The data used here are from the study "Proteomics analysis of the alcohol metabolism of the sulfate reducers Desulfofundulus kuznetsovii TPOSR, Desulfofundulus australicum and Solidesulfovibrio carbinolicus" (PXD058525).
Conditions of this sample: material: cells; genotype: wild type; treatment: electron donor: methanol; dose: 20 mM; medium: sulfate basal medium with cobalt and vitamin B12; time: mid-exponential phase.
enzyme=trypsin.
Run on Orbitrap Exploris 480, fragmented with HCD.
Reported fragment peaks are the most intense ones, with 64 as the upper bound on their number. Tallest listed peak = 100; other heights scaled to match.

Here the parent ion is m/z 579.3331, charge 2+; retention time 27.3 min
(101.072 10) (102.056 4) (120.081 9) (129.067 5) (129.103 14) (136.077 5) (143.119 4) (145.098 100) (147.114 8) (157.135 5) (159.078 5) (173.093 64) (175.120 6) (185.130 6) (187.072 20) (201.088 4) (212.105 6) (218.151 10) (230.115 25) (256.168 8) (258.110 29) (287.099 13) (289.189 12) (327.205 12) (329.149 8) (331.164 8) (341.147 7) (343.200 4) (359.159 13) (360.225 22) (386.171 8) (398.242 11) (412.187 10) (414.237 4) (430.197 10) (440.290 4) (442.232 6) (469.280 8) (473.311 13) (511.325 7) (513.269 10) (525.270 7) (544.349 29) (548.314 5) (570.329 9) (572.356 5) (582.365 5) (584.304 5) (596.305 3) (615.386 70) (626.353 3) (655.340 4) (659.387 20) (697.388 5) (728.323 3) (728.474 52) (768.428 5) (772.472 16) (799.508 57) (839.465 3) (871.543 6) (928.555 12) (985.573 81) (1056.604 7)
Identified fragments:
147.114: y1 +K
218.151: y2 +A
289.189: y3 +A
360.225: y4 +A
473.311: y5 +I
544.349: y6 +A
615.386: y7 +A
728.474: y8 +L
799.508: y9 +A
928.555: y10 +E
985.573: y11 +G
1056.604: y12 +A
173.093: b2 +TA
230.115: b3 +G
359.159: b4 +E
430.197: b5 +A
129.103: y1-H2O
343.200: y4-NH3
212.105: b3-H2O
341.147: b4-H2O
412.187: b5-H2O
525.270: b6-H2O
596.305: b7-H2O
145.098: a2
331.164: a4
570.329: prec-H2O++
101.072: internal-AG-CO
129.067: internal-AG
157.135: internal-AL-CO
159.078: internal-GE-CO
185.130: internal-AL
187.072: internal-GE
201.088: internal-EA
256.168: internal-ALA
258.110: internal-AGE
327.205: internal-ALAA
329.149: internal-AGEA
102.056: immonium E
Ranking:
1. TAGEALAAIAAAK (prob. 99%)
Calculated mass: 1156.6452 Da
Error: +5.6 ppm
Bonds covered: 12 of 12
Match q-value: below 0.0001
Source protein: Tungsten ABC transporter substrate-binding protein (C3Y92_14795, A0A4P6HMH1)
Neutral mass: 1156.652 Da